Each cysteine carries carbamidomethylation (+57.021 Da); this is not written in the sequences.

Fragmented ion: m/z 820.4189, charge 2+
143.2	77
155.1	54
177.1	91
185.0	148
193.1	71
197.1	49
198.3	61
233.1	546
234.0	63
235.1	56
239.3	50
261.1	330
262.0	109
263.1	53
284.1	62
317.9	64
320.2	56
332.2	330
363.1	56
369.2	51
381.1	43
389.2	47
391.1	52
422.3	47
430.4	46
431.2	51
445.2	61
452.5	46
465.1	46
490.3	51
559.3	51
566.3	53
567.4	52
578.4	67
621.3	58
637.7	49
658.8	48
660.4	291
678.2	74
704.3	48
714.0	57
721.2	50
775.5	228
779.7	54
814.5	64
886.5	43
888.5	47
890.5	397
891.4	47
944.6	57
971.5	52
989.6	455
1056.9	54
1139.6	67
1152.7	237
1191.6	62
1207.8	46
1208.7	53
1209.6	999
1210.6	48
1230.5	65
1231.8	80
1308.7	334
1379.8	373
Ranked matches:
  FIAVGYVDDTQFVR[Label:13C(6)15N(4)]	99%
Modifications: a heavy SILAC label on R14
Calculated monoisotopic mass: 1638.8281 Da
Mass error: -3.0 ppm
From protein: HLA class I histocompatibility antigen, A alpha chain (HLA-A, P04439)
Protein positions: 46-59
Taxon: Homo sapiens
Observed mass: 1638.823 Da
Fragment ions:
143.2	77 (?)
155.1	54 (?)
177.1	91 (?)
185.0	148 (y(1))
193.1	71 (?)
197.1	49 (?)
198.3	61 (?)
233.1	546 (a(2))
234.0	63 (?)
235.1	56 (?)
239.3	50 (?)
261.1	330 (b(2))
262.0	109 (?)
263.1	53 (?)
284.1	62 (y(2))
317.9	64 (?)
320.2	56 (?)
332.2	330 (b(3))
363.1	56 (?)
369.2	51 (?)
381.1	43 (?)
389.2	47 (?)
391.1	52 (?)
422.3	47 (?)
430.4	46 (?)
431.2	51 (?)
445.2	61 (?)
452.5	46 (?)
465.1	46 (?)
490.3	51 (?)
559.3	51 (y(4))
566.3	53 (?)
567.4	52 (?)
578.4	67 (?)
621.3	58 (?)
637.7	49 (?)
658.8	48 (?)
660.4	291 (y(5))
678.2	74 (?)
704.3	48 (?)
714.0	57 (?)
721.2	50 (?)
775.5	228 (y(6))
779.7	54 (?)
814.5	64 (?)
886.5	43 (?)
888.5	47 (?)
890.5	397 (y(7))
891.4	47 (y(7) iso1)
944.6	57 (?)
971.5	52 (y(8)-18)
989.6	455 (y(8))
1056.9	54 (?)
1139.6	67 (?)
1152.7	237 (y(9))
1191.6	62 (?)
1207.8	46 (?)
1208.7	53 (?)
1209.6	999 (y(10))
1210.6	48 (y(10) iso1)
1230.5	65 (?)
1231.8	80 (?)
1308.7	334 (y(11))
1379.8	373 (y(12))

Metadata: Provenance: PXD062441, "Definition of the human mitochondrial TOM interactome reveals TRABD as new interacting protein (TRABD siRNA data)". The sample was obtained from Homo sapiens. Digested with trypsin. Fragmentation was carried out by HCD, with Orbitrap Ascend as the instrument. Fragments were measured at unit resolution, so match them within 0.5 m/z.